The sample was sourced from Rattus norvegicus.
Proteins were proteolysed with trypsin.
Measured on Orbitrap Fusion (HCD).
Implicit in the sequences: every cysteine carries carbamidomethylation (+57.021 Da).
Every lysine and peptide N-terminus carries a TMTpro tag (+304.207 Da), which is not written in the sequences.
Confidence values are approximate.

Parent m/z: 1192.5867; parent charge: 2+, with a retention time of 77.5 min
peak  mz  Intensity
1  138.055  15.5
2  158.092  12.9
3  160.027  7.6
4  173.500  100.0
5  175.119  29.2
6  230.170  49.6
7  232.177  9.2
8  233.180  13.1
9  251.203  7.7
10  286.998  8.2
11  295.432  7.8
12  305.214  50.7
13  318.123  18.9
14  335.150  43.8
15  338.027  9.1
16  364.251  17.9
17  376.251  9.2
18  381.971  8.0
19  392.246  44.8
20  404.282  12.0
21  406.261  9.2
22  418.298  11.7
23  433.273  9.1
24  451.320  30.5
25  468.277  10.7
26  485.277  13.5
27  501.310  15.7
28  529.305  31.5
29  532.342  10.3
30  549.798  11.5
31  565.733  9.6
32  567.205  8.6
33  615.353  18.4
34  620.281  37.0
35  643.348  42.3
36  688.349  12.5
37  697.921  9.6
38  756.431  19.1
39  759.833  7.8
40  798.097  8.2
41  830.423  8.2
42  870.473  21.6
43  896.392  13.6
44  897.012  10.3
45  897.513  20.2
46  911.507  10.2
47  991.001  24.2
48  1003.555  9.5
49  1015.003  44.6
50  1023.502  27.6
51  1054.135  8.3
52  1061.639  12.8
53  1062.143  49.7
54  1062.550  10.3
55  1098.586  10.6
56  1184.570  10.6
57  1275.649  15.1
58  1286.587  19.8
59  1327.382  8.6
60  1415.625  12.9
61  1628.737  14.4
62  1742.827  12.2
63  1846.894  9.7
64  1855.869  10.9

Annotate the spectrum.
175.119 (y1); 335.150 (y2); 620.281 (y5); 896.392 (y7); 1286.587 (y10); 1415.625 (y11); 1628.737 (y13); 1855.869 (y15); 392.246 (b1); 529.305 (b2); 643.348 (b3); 756.431 (b4); 870.473 (b5); 1098.586 (b7); 688.349 (b9^2); 158.092 (y1-NH3); 318.123 (y2-NH3); 364.251 (a1); 501.310 (a2); 615.353 (a3); 305.214 (tag ion)

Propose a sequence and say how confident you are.
SHNLNVEYNIFEGVECR, probability 99%

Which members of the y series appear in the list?
y1, y2, y5, y7, y10, y11, y13 and y15.

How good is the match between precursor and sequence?
The error is +1.6 ppm, given a calculated m/z of 1192.5848.

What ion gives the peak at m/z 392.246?
That peak, m/z 392.246, is b1: the first residue (S), charge 1+.